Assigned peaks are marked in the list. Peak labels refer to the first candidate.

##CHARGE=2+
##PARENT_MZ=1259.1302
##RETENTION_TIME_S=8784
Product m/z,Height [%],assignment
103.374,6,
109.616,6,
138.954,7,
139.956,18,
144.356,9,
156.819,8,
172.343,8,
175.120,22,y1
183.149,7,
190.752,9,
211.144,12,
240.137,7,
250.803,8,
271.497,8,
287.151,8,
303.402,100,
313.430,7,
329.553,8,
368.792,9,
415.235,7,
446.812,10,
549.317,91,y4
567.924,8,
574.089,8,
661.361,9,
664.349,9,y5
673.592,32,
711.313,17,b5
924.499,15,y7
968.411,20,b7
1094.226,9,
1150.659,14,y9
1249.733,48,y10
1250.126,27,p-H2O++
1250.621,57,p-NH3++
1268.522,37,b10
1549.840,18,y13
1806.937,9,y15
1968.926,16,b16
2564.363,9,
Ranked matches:
- EYFRDQEGQDVLLFIDNIFR (highly likely)
Mods: none
Precursor error: +4.9 ppm
Matched intensity: 54%
Bond coverage: 8 of 19
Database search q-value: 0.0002
Neutral mass: 2516.246 Da
Termini: one end was not made by the enzyme
Residues the ladder does not order: E1-D5, Q6-E7, G8-D10, F14-I15, N17-F19

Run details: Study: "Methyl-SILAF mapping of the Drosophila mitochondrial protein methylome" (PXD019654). Sample: Drosophila melanogaster. Cleavage enzyme: trypsin. Tandem mass spectra were obtained by HCD.